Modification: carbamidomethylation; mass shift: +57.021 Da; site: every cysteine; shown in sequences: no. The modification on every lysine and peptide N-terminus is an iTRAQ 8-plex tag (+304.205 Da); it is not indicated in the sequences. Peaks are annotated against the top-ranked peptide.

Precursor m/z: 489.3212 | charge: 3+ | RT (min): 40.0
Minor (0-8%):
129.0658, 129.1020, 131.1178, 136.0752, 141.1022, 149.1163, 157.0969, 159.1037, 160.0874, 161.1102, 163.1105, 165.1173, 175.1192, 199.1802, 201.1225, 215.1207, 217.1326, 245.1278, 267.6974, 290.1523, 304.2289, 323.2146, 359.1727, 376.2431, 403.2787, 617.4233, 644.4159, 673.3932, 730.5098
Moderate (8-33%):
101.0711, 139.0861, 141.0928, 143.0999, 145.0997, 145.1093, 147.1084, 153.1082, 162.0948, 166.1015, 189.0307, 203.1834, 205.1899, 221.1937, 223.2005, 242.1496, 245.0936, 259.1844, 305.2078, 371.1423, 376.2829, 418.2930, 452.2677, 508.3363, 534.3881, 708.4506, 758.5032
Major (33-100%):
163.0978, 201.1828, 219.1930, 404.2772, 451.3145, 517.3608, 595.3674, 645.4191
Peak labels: y1 451.3145; y2 508.3363; y3 595.3674; y4 708.4506; b1 404.2772; b2 517.3608; b3 645.4191; b4 758.5032; a1 376.2829; a3 617.4233; a4 730.5098; imm. Q 101.0711; cleaved tag 305.2078
Top candidate: VLQLISGK (99%)
Modified residues: only the fixed ones
Elemental formula: C53[13C]14H120N16[15N]2O17
Error: -4.9 ppm
Intensity explained: 45%
Bond coverage: 7 of 7

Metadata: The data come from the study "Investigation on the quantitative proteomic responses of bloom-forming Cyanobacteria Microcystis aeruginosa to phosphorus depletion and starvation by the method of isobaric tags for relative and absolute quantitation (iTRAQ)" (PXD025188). The sample was obtained from Microcystis aeruginosa. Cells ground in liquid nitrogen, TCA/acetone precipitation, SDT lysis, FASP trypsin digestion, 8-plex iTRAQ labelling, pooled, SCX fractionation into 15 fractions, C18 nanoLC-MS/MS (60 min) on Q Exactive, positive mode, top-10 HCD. Experimental condition: strain: FACHB-905; material: cells; medium: BG-11 with varied phosphorus; time: 7 days; mixed conditions: phosphorus 5.4 mg/L (2 replicates), 0.054 mg/L (3 replicates), 0 mg/L (3 replicates); fraction: SCX fraction 7. The digesting enzyme was trypsin. The instrument was Q Exactive HF, and the fragmentation method was HCD.